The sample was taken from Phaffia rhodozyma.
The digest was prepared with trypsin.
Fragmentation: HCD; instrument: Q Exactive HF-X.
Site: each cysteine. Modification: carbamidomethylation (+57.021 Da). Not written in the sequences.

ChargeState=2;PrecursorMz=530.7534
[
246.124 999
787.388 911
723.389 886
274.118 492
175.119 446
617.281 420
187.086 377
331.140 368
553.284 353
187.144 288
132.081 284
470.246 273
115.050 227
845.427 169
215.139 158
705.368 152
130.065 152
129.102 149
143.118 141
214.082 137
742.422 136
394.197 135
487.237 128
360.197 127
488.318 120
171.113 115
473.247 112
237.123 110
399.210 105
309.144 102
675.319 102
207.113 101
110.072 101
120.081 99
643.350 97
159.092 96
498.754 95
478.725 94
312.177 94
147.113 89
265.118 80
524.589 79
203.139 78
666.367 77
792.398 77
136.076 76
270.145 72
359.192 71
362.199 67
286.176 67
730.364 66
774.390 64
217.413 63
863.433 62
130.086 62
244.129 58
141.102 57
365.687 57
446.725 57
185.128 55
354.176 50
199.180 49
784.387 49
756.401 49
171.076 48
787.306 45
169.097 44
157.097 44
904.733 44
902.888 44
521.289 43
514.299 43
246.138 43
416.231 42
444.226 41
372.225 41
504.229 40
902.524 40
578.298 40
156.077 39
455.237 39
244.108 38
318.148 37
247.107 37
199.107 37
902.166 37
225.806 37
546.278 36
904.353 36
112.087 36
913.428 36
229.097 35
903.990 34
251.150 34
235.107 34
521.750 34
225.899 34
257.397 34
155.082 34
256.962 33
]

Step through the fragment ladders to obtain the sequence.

The precursor m/z of 530.7534 at charge 2+ translates to a neutral mass of 1059.492 Da.

y ladder, read from the C-terminal end, beginning with water plus a proton (19.018):
y1 175.119: +156.101 = R
y2 312.177: +137.058 = H
y3 399.210: +87.033 = S
y4 470.246: +71.036 = A
y5 617.281: +147.035 = M(+15.99)
y6 730.364: +113.083 = L/I
y7 787.388: +57.024 = G
From the end of the y ladder to the whole peptide (MH+): 273.11 = a gap that fits C(+57.02) + L/I, or S + W (order open)

Beginning at a proton (1.007), read the b ions from the N-terminus:
b2 274.118: +273.111 = a gap that fits C(+57.02) + L/I, or S + W (order open)
b3 331.140: +57.022 = G
b4 444.226: +113.086 = L/I

That gives [gap 273.111]GLM[+15.9949]ASHR; these steps do not settle the rest. Each L may be isoleucine.

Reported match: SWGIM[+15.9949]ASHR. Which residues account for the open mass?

Gap 273.111 -> SW (273.111)
Calculated mass 1059.492 Da; observed 1059.492 Da.

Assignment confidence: 0.99
Labelled peaks: 110.072 -> imm(H); 112.087 -> imm(R-NH3); 159.092 -> imm(W); 175.119 -> y(1); 246.124 -> a(2); 274.118 -> b(2); 309.144 -> y(5)^2; 312.177 -> y(2); 318.148 -> internal-GIM[+15.9949]; 331.140 -> b(3); 362.199 -> y(7)-CH4SO^2; 365.687 -> y(6)^2; 394.197 -> y(7)^2; 399.210 -> y(3); 416.231 -> a(4); 444.226 -> b(4); 455.237 -> y(8)-CH4SO^2; 470.246 -> y(4); 478.725 -> y(8)-NH3^2; 487.237 -> y(8)^2; 498.754 -> prec-CH4SO^2; 504.229 -> internal-WGIM[+15.9949]; 521.750 -> prec-H2O^2; 553.284 -> y(5)-CH4SO; 617.281 -> y(5); 666.367 -> y(6)-CH4SO; 723.389 -> y(7)-CH4SO; 730.364 -> y(6); 787.388 -> y(7)